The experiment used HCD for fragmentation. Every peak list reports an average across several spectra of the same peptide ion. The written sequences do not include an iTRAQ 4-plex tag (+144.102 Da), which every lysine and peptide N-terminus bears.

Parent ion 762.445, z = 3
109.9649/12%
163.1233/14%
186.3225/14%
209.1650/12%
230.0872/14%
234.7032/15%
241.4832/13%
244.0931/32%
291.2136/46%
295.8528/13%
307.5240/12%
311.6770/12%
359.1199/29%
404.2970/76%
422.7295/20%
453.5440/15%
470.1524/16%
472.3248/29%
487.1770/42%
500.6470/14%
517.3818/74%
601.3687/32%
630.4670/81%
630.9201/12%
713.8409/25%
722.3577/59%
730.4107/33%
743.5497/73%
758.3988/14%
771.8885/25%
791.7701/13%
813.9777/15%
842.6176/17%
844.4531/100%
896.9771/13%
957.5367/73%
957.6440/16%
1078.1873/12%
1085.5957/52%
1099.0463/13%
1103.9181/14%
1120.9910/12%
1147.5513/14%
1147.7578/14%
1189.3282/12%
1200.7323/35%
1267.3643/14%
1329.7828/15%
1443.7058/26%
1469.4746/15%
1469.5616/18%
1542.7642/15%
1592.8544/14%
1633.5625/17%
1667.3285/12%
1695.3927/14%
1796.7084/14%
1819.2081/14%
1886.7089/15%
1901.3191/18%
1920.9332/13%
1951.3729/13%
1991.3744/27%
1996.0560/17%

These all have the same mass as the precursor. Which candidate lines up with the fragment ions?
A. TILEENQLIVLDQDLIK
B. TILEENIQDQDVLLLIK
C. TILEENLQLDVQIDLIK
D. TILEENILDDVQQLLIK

Pick B, TILEENIQDQDVLLLIK. Count the b and y ions that match: 9 for A, 16 for B, 10 for C and 9 for D.

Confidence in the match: near certain, 99%
Fragment annotation: [(844.4531, "b6"), (630.4670, "y4"), (404.2970, "y2"), (517.3818, "y3"), (957.5367, "b7"), (743.5497, "y5"), (1085.5957, "b8"), (291.2136, "y1"), (487.1770, "int. QDQD"), (1200.7323, "y9"), (730.4107, "b5"), (601.3687, "b4"), (244.0931, "int. EN"), (472.3248, "b3"), (359.1199, "int. DQD"), (1443.7058, "b11"), (842.6176, "y6"), (957.6440, "y7"), (1542.7642, "b12")]